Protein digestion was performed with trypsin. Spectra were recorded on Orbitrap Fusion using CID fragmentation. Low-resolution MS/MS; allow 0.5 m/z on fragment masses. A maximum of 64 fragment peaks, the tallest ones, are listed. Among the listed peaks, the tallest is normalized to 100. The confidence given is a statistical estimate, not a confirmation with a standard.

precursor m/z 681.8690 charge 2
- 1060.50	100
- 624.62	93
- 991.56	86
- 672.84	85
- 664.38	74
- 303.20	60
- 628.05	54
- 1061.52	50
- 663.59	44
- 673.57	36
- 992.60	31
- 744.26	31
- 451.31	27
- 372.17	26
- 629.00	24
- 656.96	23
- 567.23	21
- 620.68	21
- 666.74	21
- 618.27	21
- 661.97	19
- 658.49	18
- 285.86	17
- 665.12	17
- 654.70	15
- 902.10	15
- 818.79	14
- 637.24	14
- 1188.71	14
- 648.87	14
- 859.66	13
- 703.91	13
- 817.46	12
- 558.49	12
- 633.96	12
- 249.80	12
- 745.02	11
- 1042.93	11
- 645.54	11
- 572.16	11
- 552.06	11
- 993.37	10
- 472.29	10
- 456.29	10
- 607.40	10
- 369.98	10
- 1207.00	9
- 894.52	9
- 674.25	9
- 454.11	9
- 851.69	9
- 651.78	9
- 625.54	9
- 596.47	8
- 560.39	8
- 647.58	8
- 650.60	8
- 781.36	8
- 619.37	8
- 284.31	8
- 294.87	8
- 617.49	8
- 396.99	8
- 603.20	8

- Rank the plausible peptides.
  ASGRPLYVSEQR
Confidence in the match: 99%

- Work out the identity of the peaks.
  303.20: y2, 618.27: y5, 781.36: y6, 894.52: y7, 991.56: y8, 603.20: y10^2, 372.17: b4, 1060.50: b10, 1188.71: b11, 451.31: b5-H2O, 672.84: precursor-H2O^2, 619.37: y5 13C, 992.60: y8 13C, 1061.52: b10 13C

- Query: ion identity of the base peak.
  For m/z 1060.50, the assignment is b10: the first 10 residues (ASGRPLYVSE), charge 1+.

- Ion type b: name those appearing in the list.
  b4, b10 and b11.

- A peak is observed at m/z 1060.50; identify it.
  Ion b10 is the peak at m/z 1060.50: the first 10 residues (ASGRPLYVSE), charge 1+.

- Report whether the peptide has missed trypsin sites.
  No missed sites.